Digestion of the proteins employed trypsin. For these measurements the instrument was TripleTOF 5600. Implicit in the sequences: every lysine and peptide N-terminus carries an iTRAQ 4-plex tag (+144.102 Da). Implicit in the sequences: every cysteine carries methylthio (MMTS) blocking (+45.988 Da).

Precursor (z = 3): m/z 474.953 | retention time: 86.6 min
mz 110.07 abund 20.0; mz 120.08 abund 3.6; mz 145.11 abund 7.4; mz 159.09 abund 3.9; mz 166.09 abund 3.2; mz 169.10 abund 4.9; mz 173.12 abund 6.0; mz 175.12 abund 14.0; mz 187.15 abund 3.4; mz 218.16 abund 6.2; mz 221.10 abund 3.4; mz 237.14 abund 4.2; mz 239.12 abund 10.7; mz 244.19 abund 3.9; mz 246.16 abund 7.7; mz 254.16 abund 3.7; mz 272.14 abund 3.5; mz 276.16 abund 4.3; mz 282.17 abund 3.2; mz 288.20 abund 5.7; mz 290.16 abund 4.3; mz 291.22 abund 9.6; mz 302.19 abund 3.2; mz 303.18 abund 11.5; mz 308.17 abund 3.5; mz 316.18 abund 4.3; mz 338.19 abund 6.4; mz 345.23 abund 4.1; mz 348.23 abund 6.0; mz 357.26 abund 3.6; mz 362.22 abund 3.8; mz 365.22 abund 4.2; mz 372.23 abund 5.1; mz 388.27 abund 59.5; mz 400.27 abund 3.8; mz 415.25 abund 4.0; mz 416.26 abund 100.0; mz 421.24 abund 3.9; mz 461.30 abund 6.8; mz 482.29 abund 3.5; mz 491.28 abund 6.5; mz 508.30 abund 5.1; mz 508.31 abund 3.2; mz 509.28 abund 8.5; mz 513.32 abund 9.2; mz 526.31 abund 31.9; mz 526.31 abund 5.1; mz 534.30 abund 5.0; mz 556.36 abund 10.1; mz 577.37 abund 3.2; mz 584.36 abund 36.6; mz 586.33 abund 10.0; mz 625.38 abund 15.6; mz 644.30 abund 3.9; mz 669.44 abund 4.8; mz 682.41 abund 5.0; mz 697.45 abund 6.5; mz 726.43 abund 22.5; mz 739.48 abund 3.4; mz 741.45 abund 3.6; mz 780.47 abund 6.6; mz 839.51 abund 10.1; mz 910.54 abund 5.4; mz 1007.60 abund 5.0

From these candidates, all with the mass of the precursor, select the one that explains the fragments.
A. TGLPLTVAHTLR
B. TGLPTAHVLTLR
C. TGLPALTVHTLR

C; TGLPALTVHTLR.

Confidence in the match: firm
Peak identities:
m/z 110.07: immonium H
m/z 169.10: internal PA
m/z 175.12: y1
m/z 218.16: a1
m/z 237.14: internal VH
m/z 246.16: b1
m/z 288.20: y2
m/z 303.18: b2
m/z 388.27: a3
m/z 416.26: b3
m/z 508.30: y4-H2O
m/z 509.28: y4-NH3
m/z 513.32: b4
m/z 526.31: y4
m/z 556.36: a5
m/z 584.36: b5
m/z 625.38: y5
m/z 669.44: a6
m/z 697.45: b6
m/z 726.43: y6
m/z 780.47: b7-H2O
m/z 839.51: y7
m/z 910.54: y8
m/z 1007.60: y9